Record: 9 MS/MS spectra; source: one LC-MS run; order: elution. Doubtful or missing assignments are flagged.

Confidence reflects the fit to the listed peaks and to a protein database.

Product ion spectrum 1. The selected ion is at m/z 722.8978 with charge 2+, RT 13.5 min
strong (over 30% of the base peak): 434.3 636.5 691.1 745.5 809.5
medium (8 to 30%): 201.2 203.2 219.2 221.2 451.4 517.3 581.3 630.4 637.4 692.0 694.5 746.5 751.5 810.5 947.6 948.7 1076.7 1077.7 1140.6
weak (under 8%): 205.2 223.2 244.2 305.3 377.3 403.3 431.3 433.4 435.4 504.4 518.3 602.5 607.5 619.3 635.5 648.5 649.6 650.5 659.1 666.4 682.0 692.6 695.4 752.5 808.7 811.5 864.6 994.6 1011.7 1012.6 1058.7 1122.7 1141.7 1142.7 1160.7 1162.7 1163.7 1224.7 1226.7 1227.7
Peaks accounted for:
451.4 y1 +K[+304.2054]
636.5 y3 +GQ
751.5 y4 +N[+0.9840]
864.6 y5 +L
1011.7 y6 +M[+15.9949]
434.3 b1 +[+304.2054]-E
581.3 b2 +M[+15.9949]
694.5 b3 +L
809.5 b4 +N[+0.9840]
666.4 a3
435.4 b1 13C
637.4 y3 13C
695.4 b3 13C
752.5 y4 13C
810.5 b4 13C
1012.6 y6 13C
Top hit: [+304.2054]-EM[+15.9949]LN[+0.9840]GQK[+304.2054]
Probability: 98%
Mods: an iTRAQ 8-plex tag on the N-terminus, oxidation on M2, deamidation on N4 and an iTRAQ 8-plex tag on K7 | Theoretical neutral mass: 1443.7853 Da | Protein match: Glycerol-3-phosphate dehydrogenase [NAD(+)], cytoplasmic (Gpd1, O35077)

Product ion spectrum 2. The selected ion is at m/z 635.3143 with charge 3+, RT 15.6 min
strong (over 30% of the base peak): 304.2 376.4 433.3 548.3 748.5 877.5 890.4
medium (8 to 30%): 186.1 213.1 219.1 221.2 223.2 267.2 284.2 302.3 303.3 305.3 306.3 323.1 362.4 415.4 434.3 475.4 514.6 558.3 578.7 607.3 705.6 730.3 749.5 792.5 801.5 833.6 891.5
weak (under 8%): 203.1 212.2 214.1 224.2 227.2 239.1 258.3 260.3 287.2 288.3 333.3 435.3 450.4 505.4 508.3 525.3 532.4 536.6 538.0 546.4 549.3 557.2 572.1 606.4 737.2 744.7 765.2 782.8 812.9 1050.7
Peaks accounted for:
304.2 y2 +ER
433.3 y3 +E
548.3 y4 +N[+0.9840]
748.5 y6 +LS
877.5 y7 +E
376.4 b1 +[+304.2054]-A
475.4 b2 +V
705.6 b4 +TE
833.6 b5 +Q
890.4 b6 +G
514.6 b7^2 +H
578.7 b8^2 +E
287.2 y2-17
505.4 b7-18^2
434.3 y3 13C
549.3 y4 13C
749.5 y6 13C
891.5 b6 13C
Top hit: [+304.2054]-AVTEQGHELSN[+0.9840]EER
Probability: 95%
Mods: an iTRAQ 8-plex tag on the N-terminus and deamidation on N11 | Theoretical neutral mass: 1902.9226 Da | Protein match: 14-3-3 protein beta/alpha (Ywhab, P35213)

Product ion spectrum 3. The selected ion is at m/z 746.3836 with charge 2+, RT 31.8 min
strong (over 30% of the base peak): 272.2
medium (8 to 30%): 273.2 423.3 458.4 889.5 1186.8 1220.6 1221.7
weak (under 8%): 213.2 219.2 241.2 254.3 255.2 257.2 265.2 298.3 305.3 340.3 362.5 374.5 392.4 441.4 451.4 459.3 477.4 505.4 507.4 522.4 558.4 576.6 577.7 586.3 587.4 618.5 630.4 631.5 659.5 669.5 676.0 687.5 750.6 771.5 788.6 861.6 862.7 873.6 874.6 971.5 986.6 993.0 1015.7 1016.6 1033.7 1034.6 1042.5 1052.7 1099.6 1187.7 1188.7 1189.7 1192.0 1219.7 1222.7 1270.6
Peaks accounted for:
272.2 y2 +PR
458.4 y4 +GE
630.4 y6 +GD
1099.6 y10
392.4 b1 +[+304.2054]-S
618.5 b3 +LL
861.6 b5 +NE
1033.7 b7 +GD
1219.7 b9 +GE
254.3 y2-18
255.2 y2-17
441.4 y4-17
477.4 a2
459.3 y4 13C
631.5 y6 13C
862.7 b5 13C
1034.6 b7 13C
Top hit: [+304.2054]-SLLNEGDGEPR selected as M+1
Probability: 40%
Lower-ranked matches: [+304.2054]-SLLN[+0.9840]EGDGEPR - 40%
The 1 Da shift has two readings: isotope or deamidation.

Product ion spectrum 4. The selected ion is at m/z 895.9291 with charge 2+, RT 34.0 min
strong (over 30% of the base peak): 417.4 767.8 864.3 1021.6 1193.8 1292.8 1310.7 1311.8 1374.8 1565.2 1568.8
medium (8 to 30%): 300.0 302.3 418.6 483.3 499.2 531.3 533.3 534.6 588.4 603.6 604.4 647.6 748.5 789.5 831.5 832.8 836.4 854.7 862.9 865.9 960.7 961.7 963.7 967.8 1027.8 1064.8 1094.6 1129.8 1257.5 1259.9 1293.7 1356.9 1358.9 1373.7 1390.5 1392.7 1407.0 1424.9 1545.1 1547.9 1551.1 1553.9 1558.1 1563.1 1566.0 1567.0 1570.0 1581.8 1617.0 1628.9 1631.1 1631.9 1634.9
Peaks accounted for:
417.4 y3 +IER
603.6 y5 +AD
647.6 b3 +[+304.2054]-NVE
748.5 b4 +T
1259.9 b8
1374.8 b9 +D
1617.0 b11 +IE
1356.9 b9-18
Top hit: [+304.2054]-NVETM[+31.9898]NYADIER
Probability: 35%

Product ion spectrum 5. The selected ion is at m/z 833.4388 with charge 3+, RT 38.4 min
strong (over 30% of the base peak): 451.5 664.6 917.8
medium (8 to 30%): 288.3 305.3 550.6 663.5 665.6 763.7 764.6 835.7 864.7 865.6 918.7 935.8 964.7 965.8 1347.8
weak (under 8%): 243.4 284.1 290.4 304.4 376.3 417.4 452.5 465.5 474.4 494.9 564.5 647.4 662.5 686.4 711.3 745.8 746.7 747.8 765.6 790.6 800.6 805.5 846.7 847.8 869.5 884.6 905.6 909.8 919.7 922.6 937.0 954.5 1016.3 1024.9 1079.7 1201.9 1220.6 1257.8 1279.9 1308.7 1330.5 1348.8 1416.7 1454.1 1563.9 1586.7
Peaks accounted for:
451.5 y1 +K[+304.2054]
550.6 y2 +V
664.6 y3 +N
763.7 y4 +V
864.7 y5 +T
935.8 y6 +A
1279.9 y9 +QSE
465.5 b1 +[+304.2054]-C[+57.0215]
564.5 b2 +V
663.5 b3 +V
764.6 b4 +T
835.7 b5 +A
964.7 b6 +E
1079.7 b7 +D
1347.8 b10 +GT[-18.0106]Q
1563.9 b12 +SE
1024.9 b17^2
846.7 y5-18
917.8 b15^2 or y6-18
452.5 y1 13C
665.6 y3 13C
765.6 b4 13C
865.6 y5 13C
965.8 b6 13C
1348.8 b10 13C
Top hit: [+304.2054]-C[+57.0215]VVTAEDGT[-18.0106]QSEATVNVK[+304.2054]
Probability: 55%
Lower-ranked matches: [+304.2054]-C[+57.0215]VVTAEDGTQS[-18.0106]EATVNVK[+304.2054] - 15%; [+304.2054]-C[+57.0215]VVTAED[-18.0106]GTQSEATVNVK[+304.2054] - 10%; [+304.2054]-C[+57.0215]VVTAEDGTQSE[-18.0106]ATVNVK[+304.2054] - 5%
Same sequence; the site is what is uncertain.
Protein match: Neural cell adhesion molecule 1 (Ncam1, P13596)

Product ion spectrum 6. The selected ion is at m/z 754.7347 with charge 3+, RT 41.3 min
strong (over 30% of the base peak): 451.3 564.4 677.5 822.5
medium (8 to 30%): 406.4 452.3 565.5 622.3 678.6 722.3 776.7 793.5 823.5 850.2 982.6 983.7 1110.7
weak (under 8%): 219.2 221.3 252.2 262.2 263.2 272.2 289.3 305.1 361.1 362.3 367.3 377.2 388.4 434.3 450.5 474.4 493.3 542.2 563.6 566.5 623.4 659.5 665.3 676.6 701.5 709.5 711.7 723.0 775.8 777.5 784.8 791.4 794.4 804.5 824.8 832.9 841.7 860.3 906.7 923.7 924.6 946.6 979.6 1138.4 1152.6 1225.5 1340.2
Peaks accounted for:
451.3 y1 +K[+304.2054]
564.4 y2 +L
677.5 y3 +I
776.7 y4 +V
923.7 y5 +M[+15.9949]
1152.6 y7 +N[+0.9840]N
406.4 b1 +[+304.2054]-T
493.3 b2 +S
622.3 b3 +E
709.5 b4 +S
822.5 b5 +L
982.6 b6 +C[+57.0215]
1110.7 b7 +Q
1225.5 b8 +N[+0.9840]
793.5 b11^2 +NM[+15.9949]V
850.2 b12^2 +I
804.5 b5-18
452.3 y1 13C
565.5 y2 13C
623.4 b3 13C
678.6 y3 13C
823.5 b5 13C
924.6 y5 13C
983.7 b6 13C
Top hit: [+304.2054]-TSESLC[+57.0215]QN[+0.9840]NM[+15.9949]VILK[+304.2054]
Probability: 70%
Lower-ranked matches: [+304.2054]-TSESLC[+57.0215]QNN[+0.9840]M[+15.9949]VILK[+304.2054] - 20%
Protein match: Exportin-1 (Xpo1, Q80U96)

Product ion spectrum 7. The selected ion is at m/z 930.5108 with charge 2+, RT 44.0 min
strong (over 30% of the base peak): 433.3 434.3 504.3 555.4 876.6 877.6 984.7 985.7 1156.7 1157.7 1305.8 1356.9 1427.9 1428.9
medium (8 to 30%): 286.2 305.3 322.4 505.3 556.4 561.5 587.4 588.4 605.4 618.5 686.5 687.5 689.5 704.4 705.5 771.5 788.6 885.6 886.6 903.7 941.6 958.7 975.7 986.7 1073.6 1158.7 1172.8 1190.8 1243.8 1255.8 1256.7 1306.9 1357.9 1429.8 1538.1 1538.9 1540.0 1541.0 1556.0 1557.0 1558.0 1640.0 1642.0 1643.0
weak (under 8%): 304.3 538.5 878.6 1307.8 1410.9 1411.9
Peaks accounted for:
555.4 y5
771.5 y7 +TD
885.6 y8 +N
984.7 y9 +V
1156.7 y11 +GD
1255.8 y12 +V
1356.9 y13 +T
1427.9 y14 +A
433.3 b1 +[+304.2054]-Q
504.3 b2 +A
605.4 b3 +T
704.4 b4 +V
876.6 b6 +GD
975.7 b7 +V
1190.8 b9 +NT
1305.8 b10 +D
538.5 y5-17
1410.9 y14-17
587.4 b3-18
686.5 b4-18
958.7 b7-17
1172.8 b9-18
434.3 b1 13C
556.4 y5 13C
705.5 b4 13C
877.6 b6 13C
886.6 y8 13C
985.7 y9 13C
1157.7 y11 13C
1306.9 b10 13C
1357.9 y13 13C
1411.9 y14-17 13C
1428.9 y14 13C
Top hit: [+304.2054]-QATVGDVNTDRPGLL
Probability: 99%
Mods: an iTRAQ 8-plex tag on the N-terminus | Theoretical neutral mass: 1859.0055 Da

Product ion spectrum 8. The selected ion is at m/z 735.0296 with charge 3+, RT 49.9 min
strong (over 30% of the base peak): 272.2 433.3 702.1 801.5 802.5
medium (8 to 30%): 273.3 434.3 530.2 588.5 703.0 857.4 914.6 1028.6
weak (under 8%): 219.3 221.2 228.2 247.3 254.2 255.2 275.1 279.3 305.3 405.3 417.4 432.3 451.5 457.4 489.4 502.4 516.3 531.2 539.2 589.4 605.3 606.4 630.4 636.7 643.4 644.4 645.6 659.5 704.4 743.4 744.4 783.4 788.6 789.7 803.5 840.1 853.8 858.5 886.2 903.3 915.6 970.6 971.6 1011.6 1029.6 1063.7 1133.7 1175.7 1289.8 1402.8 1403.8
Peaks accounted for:
272.2 y2 +PR
605.3 y4 +W[+31.9898]D
704.4 y5 +V
801.5 y6 +P
914.6 y7 +L
1028.6 y8 +N
886.2 y14^2
433.3 b1 +[+304.2054]-Q
530.2 b2 +P
659.5 b3 +E
788.6 b4 +E
1175.7 b7 +C[+57.0215]NL
588.5 b7^2
1289.8 b8 +N
1402.8 b9 +L
702.1 b9^2
254.2 y2-18
783.4 y6-18
1011.6 y8-17
405.3 a1
502.4 a2
434.3 b1 13C
531.2 b2 13C
802.5 y6 13C
915.6 y7 13C
1029.6 y8 13C
1403.8 b9 13C
Top hit: [+304.2054]-QPEEC[+57.0215]NLNLPVW[+31.9898]DPR
Probability: 85%
Mods: an iTRAQ 8-plex tag on the N-terminus, carbamidomethylation on C5 and dioxidation on W12 | Theoretical neutral mass: 2202.0682 Da | Protein match: Poly(A) polymerase (Papola, A0A8I6A6U9)

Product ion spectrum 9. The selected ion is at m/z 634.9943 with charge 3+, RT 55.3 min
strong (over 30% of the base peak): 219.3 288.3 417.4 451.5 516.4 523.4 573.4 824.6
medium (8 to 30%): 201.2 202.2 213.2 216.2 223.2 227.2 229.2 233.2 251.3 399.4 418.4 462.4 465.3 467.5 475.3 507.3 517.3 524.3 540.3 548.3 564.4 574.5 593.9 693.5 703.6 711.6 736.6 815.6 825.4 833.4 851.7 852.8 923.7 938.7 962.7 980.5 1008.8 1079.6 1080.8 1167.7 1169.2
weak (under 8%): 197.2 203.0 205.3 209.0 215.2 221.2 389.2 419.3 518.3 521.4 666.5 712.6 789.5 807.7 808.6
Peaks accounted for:
288.3 y2 +LR
417.4 y3 +E
516.4 y4 +V
573.4 y5 +G
736.6 y6 +Y
851.7 y7 +D
980.5 y8 +E
1079.6 y9 +V
540.3 y9^2
523.4 b1 +[+304.2054]-W[+31.9898]
711.6 b3 +ST
824.6 b4 +L
923.7 b5 +V
1167.7 b7 +ED
399.4 y3-18
693.5 b3-18
418.4 y3 13C
517.3 y4 13C
524.3 b1 13C
574.5 y5 13C
852.8 y7 13C
Top hit: [+304.2054]-W[+31.9898]STLVEDYGVELR
Probability: 90%
Mods: an iTRAQ 8-plex tag on the N-terminus and dioxidation on W1 | Theoretical neutral mass: 1901.9678 Da

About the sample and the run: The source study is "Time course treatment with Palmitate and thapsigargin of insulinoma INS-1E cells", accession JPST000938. This one is from Rattus rattus. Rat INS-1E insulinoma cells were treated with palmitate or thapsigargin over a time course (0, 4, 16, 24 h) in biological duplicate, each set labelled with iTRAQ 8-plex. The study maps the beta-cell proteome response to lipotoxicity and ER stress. The sample: material: INS-1E insulinoma cells; strain: INS-1E. Proteins were subjected to digestion with trypsin. The spectra come from LTQ Orbitrap Velos, and fragmentation was by CID. Expect fragment mass errors of up to 0.5 m/z.